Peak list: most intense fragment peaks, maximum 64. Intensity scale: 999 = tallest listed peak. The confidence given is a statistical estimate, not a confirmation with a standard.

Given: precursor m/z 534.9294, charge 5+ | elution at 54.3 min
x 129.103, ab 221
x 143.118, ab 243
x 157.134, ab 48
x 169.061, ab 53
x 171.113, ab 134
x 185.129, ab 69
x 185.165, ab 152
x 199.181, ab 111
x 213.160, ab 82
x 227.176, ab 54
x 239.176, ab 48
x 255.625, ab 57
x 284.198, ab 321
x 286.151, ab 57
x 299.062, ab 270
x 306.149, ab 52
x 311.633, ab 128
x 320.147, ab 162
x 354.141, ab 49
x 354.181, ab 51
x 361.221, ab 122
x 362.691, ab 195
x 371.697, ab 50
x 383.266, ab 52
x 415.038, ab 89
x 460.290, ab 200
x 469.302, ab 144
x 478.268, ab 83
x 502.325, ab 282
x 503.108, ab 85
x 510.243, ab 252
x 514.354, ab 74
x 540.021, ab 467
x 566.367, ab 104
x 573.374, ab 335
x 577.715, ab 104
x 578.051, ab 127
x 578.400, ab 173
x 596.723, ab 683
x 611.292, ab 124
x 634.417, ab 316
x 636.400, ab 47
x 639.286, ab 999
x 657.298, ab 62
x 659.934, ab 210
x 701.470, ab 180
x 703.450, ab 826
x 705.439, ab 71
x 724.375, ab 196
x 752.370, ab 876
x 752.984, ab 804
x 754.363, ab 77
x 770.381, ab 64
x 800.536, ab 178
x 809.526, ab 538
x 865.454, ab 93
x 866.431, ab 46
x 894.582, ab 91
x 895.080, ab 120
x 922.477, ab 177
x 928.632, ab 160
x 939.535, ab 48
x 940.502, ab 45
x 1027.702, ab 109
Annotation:
143.12 → internal-LG-CO
169.06 → b2-H2O
171.11 → internal-LG
185.17 → internal-IV-CO
199.18 → internal-IL-CO
213.16 → internal-IV
227.18 → internal-IL
255.63 → b5-H2O++
284.20 → internal-ILG
286.15 → internal-RE
320.15 → b6-H2O++
354.14 → b4-H2O
361.22 → y3
383.27 → internal-GIIV
460.29 → y4
469.30 → y12+++
478.27 → internal-VSYK
502.33 → y13+++
510.24 → b5-H2O
514.35 → y9++
540.02 → y14+++
573.37 → y5
577.72 → y15+++
578.05 → y15+++ isotope
578.40 → y10++
596.72 → y16+++
634.42 → y17+++
639.29 → b6-H2O
657.30 → b6
659.93 → y11++
701.47 → y6
703.45 → y12++
752.37 → b7-H2O
752.98 → y13++
770.38 → b7
800.54 → y7
809.53 → y14++
865.45 → b8-H2O
866.43 → b8-NH3
894.58 → y16++
895.08 → y16++ isotope
922.48 → b9-H2O
928.63 → y8
1027.70 → y9
Top candidate: EGANREILGIIVSYKVKVKLVVSR
Conf.: 0.99
Runners-up: none
Modifications: none
Molecular formula: C121H212N34O33
Intensity explained: 84%
Protein: Beta-arrestin-1 (ARRB1, P49407)
Protein positions: 308-331
Species: Homo sapiens
Order not fixed by the main ion series: E1-E6, V22-R24

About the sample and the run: Sample source (organism): Homo sapiens. Digestion: trypsin. For these spectra the fragmentation method was HCD.